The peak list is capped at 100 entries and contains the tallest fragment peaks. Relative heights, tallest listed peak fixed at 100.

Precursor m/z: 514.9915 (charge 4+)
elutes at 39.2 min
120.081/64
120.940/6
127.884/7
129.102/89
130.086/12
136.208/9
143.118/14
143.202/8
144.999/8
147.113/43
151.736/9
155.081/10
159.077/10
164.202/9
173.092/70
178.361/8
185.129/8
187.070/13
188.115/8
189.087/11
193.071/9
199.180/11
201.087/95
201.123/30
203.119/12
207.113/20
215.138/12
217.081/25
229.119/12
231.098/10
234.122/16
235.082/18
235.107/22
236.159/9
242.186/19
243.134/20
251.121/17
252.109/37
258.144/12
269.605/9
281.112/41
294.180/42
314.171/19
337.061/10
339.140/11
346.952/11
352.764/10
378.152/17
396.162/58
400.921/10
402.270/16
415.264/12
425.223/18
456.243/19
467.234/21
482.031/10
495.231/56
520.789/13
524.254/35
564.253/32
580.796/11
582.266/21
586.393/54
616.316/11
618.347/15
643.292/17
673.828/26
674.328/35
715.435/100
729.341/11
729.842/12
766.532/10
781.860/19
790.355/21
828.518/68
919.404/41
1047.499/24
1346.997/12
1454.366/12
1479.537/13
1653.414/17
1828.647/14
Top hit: NHSGVSEDALKEFSMMFK - 99%
Mods: none
Chemical formula: C89H137N23O29S2
Error: -1.2 ppm
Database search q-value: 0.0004
Neutral mass: 2055.937 Da
Order not shown by the fragments: N1-H2, S14-M15
Assignments: 120.081 = Imm-F, 129.102 = y1-18, 130.086 = y1-17, 147.113 = y1, 235.082 = b2-17, 252.109 = b2, 294.180 = y2, 339.140 = b3, 378.152 = b4-18, 396.162 = b4, 425.223 = y3, 467.234 = a5, 495.231 = b5, 524.254 = y8(2+), 564.253 = b6-18, 580.796 = y9(2+), 582.266 = b6, 616.316 = y10(2+), 643.292 = y5, 673.828 = y11(2+), 674.328 = y11(2+) iso1, 729.341 = y12-18(2+), 729.842 = y12-17(2+), 781.860 = y13(2+), 790.355 = y6, 919.404 = y7, 1047.499 = y8

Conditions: Digestion protease: trypsin. Analysis was carried out on Orbitrap Fusion.